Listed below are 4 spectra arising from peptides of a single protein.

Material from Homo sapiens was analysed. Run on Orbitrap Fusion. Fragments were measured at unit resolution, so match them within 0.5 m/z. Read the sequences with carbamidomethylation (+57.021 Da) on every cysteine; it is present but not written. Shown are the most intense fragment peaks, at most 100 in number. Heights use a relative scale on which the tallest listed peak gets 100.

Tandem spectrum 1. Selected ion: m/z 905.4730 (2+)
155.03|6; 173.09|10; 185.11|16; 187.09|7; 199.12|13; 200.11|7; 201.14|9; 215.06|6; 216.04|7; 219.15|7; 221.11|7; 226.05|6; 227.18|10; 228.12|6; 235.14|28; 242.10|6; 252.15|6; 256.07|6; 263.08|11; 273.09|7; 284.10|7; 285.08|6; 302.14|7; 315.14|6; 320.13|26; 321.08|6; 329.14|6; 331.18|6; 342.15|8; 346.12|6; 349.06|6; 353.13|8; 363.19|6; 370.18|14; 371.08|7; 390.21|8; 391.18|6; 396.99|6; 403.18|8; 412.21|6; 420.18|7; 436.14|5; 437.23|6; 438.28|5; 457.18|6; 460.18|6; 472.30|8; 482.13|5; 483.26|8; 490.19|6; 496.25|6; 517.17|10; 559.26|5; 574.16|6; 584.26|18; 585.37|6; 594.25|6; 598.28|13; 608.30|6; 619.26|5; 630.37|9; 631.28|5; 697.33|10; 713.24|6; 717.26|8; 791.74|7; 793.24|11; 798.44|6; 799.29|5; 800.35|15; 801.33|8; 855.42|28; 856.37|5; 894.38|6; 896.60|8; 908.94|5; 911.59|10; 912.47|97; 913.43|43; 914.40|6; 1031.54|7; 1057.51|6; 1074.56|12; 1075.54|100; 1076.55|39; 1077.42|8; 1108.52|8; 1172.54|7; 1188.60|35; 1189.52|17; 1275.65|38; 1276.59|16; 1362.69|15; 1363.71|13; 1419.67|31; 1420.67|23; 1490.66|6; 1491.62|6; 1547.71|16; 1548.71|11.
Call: VYGAGSSLYGGTITINAR[Label:13C(6)15N(4)] (99%)
Marked peaks: 185.11 -> y1; 256.07 -> y2; 370.18 -> y3; 483.26 -> y4; 584.26 -> y5; 697.33 -> y6; 798.44 -> y7; 855.42 -> y8; 912.47 -> y9; 1075.54 -> y10; 1188.60 -> y11; 1275.65 -> y12; 1362.69 -> y13; 1419.67 -> y14; 1490.66 -> y15; 1547.71 -> y16; 263.08 -> b2; 320.13 -> b3; 391.18 -> b4; 353.13 -> y3-17; 894.38 -> y9-18; 1057.51 -> y10-18; 302.14 -> b3-18; 517.17 -> b6-18; 717.26 -> b8-18; 235.14 -> a2; 363.19 -> a4; 420.18 -> a5; 594.25 -> a7; 896.60 -> parent-18^2; 585.37 -> y5 M+1; 856.37 -> y8 M+1; 913.43 -> y9 M+1; 1076.55 -> y10 M+1; 1189.52 -> y11 M+1; 1276.59 -> y12 M+1; 1363.71 -> y13 M+1; 1420.67 -> y14 M+1; 1491.62 -> y15 M+1; 1548.71 -> y16 M+1

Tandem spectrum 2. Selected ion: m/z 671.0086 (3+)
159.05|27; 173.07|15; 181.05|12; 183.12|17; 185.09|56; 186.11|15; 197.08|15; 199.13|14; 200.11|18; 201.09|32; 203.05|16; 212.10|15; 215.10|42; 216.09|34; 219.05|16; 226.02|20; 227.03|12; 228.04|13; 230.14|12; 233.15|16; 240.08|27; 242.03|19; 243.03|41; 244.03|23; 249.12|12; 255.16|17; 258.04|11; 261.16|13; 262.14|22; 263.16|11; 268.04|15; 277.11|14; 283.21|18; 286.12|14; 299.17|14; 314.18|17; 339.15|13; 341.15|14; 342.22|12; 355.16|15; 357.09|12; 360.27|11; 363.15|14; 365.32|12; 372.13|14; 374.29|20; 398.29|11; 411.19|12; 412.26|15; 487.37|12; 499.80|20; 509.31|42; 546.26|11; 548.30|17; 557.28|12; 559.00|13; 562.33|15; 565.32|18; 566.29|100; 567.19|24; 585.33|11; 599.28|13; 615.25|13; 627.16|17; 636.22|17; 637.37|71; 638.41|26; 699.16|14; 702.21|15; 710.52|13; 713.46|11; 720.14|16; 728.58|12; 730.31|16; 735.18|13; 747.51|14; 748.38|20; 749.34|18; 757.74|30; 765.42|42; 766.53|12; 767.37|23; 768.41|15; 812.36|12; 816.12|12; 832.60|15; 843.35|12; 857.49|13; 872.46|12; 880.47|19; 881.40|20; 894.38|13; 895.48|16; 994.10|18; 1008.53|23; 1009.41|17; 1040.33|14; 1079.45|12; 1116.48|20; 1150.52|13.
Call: IEFEQTLAANEQAGPINR[Label:13C(6)15N(4)] (99%)
Marked peaks: 185.09 -> y1; 299.17 -> y2; 412.26 -> y3; 509.31 -> y4; 566.29 -> y5; 637.37 -> y6; 765.42 -> y7; 894.38 -> y8; 1008.53 -> y9; 1079.45 -> y10; 1150.52 -> y11; 243.03 -> b2; 748.38 -> b6; 548.30 -> y5-18; 730.31 -> b6-18; 215.10 -> a2; 567.19 -> y5 M+1; 638.41 -> y6 M+1; 766.53 -> y7 M+1; 1009.41 -> y9 M+1

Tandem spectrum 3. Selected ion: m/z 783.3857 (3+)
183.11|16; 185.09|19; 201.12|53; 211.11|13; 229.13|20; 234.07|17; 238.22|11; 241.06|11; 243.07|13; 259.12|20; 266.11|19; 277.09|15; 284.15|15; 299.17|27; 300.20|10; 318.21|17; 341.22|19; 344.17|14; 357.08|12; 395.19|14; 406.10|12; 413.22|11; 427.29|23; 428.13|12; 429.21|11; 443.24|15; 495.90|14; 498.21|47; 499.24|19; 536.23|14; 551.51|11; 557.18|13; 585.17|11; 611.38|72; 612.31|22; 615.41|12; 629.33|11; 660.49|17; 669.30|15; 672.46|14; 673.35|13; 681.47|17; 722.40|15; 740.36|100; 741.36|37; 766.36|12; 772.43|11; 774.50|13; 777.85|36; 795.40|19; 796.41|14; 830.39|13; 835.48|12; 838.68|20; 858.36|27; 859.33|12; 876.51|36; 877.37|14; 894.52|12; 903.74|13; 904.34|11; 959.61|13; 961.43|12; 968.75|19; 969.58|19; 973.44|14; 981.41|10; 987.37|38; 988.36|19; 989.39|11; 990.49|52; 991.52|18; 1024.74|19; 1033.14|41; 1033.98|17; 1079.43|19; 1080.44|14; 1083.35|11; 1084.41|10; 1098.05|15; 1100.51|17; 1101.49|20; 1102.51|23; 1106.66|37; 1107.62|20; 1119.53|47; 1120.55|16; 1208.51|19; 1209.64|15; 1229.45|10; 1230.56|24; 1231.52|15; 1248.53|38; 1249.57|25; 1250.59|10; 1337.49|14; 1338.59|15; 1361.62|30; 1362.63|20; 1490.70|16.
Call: K[Label:13C(6)15N(2)]FEEMNAELEENK[Label:13C(6)15N(2)]ELAQNR[Label:13C(6)15N(4)] (99%)
Marked peaks: 185.09 -> y1; 299.17 -> y2; 427.29 -> y3; 498.21 -> y4; 611.38 -> y5; 740.36 -> y6; 876.51 -> y7; 990.49 -> y8; 495.90 -> y8^2; 1119.53 -> y9; 1248.53 -> y10; 1361.62 -> y11; 681.47 -> y11^2; 1490.70 -> y12; 838.68 -> y14^2; 968.75 -> y16^2; 1033.14 -> y17^2; 1106.66 -> y18^2; 284.15 -> b2; 413.22 -> b3; 858.36 -> b7; 987.37 -> b8; 1100.51 -> b9; 1229.45 -> b10; 615.41 -> b10^2; 961.43 -> b16^2; 973.44 -> y8-17; 266.11 -> b2-18; 395.19 -> b3-18; 499.24 -> y4 M+1; 612.31 -> y5 M+1; 741.36 -> y6 M+1; 859.33 -> b7 M+1; 877.37 -> y7 M+1; 988.36 -> b8 M+1; 991.52 -> y8 M+1; 1120.55 -> y9 M+1; 1249.57 -> y10 M+1; 1362.63 -> y11 M+1

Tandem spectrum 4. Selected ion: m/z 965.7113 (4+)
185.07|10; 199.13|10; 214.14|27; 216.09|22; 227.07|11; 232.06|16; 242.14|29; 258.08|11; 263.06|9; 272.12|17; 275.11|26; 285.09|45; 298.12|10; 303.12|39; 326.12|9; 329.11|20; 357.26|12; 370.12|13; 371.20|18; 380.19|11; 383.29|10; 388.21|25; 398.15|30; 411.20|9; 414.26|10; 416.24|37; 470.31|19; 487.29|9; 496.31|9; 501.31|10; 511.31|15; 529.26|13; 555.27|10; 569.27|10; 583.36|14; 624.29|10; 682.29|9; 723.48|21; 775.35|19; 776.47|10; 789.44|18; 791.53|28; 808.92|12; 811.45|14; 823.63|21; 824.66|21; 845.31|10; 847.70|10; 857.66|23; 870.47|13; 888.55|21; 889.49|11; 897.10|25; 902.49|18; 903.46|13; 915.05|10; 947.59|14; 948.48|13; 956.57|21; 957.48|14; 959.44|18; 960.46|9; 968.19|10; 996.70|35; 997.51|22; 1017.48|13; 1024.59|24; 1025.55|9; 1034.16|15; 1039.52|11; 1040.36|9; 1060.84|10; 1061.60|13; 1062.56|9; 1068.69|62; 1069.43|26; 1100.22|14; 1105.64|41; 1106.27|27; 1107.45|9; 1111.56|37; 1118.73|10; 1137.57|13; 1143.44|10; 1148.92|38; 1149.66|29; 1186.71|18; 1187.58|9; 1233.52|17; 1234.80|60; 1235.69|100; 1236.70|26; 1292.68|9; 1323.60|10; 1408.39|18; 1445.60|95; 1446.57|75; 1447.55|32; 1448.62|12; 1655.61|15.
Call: SGSALLQSQSSTEDPK[Label:13C(6)15N(2)]DEPAELK[Label:13C(6)15N(2)]PDSEDLSSQSSASK[Label:13C(6)15N(2)] (99%)
Marked peaks: 242.14 -> y2; 487.29 -> y5; 789.44 -> y8; 902.49 -> y9; 1017.48 -> y10; 1233.52 -> y12; 1445.60 -> y14; 723.48 -> y14^2; 996.70 -> y19^2; 1118.73 -> y21^2; 1234.80 -> y23^2; 1292.68 -> y24^2; 1068.69 -> y30^3; 1111.56 -> y31^3; 1148.92 -> y32^3; 232.06 -> b3; 303.12 -> b4; 416.24 -> b5; 529.26 -> b6; 959.44 -> b10; 214.14 -> b3-18; 285.09 -> b4-18; 398.15 -> b5-18; 511.31 -> b6-18; 791.53 -> y15^2 or y22^3; 1186.71 -> y22^2 or y33^3; 903.46 -> y9 M+1; 960.46 -> b10 M+1; 1446.57 -> y14 M+1

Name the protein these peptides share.
E3 ubiquitin-protein ligase BRE1A (RNF20, Q5VTR2).

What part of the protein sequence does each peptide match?
VYGAGSSLYGGTITINAR (306-323), KFEEMNAELEENKELAQNR (324-342), IEFEQTLAANEQAGPINR (457-474), SGSALLQSQSSTEDPKDEPAELKPDSEDLSSQSSASK (515-551).

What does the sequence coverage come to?
They cover 92 of 975 residues (9%).